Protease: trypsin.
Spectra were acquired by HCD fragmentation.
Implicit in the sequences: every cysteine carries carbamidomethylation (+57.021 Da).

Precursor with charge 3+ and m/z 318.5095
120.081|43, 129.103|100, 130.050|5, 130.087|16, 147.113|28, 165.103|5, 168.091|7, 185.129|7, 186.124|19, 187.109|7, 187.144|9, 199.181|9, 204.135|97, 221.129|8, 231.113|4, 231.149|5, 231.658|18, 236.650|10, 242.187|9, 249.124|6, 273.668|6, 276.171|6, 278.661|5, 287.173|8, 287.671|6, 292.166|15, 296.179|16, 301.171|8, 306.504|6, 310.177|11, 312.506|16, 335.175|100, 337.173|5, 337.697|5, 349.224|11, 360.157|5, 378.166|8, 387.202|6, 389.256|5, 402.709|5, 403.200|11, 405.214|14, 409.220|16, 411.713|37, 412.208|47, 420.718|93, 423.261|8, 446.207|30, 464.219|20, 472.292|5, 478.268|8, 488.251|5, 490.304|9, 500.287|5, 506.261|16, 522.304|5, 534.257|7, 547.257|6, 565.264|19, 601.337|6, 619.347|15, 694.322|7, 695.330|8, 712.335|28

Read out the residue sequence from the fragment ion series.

Precursor at m/z 318.5095 and 3+, hence neutral mass 952.507 Da.

y series, C-terminal residue first, counted from water plus a proton (19.018):
y1 147.113: +128.095 = K
y2 204.135: +57.022 = G
y3 335.175: +131.040 = M
y4 464.219: +129.044 = E
y5 565.264: +101.045 = T
y6 712.335: +147.071 = F
Remaining mass between the last y ion and MH+: 241.18 = a gap that could be K + L/I

We read the b series from the N-terminus, starting from a proton (1.007):
b2 242.187: +241.180 = a gap that could be K + L/I
b3 389.256: +147.069 = F
b4 490.304: +101.048 = T
b5 619.347: +129.043 = E
Step from the final b ion to the whole peptide (MH+ - H2O): 316.16 = unidentified residues

These steps get as far as (241.180 Da)FTEMGK, leaving the gaps open.

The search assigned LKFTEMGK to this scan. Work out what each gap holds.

241.180 Da is LK, whose residues add up to 241.179.
Calculated mass 952.505 Da; observed 952.507 Da.

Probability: 99%
Interpreted peaks: imm F at 120.081 | y1-H2O at 129.103 | y1-NH3 at 130.087 | y1 at 147.113 | y3++ at 168.091 | b3-H2O++ at 186.124 | y2-NH3 at 187.109 | y2 at 204.135 | int FT-CO at 221.129 | int FT-H2O at 231.113 | b4-H2O++ at 236.650 | b2 at 242.187 | int FT at 249.124 | int KF at 276.171 | b5-H2O++ at 301.171 | b5++ at 310.177 | p-H2O+++ at 312.506 | y3 at 335.175 | int FTE-H2O at 360.157 | int FTE at 378.166 | b3 at 389.256 | y7-H2O++ at 411.713 | y7-NH3++ at 412.208 | y7++ at 420.718 | y4-H2O at 446.207 | y4 at 464.219 | b4-H2O at 472.292 | b4 at 490.304 | int KFTE at 506.261 | y5-H2O at 547.257 | y5 at 565.264 | b5-H2O at 601.337 | b5 at 619.347 | y6-H2O at 694.322 | y6 at 712.335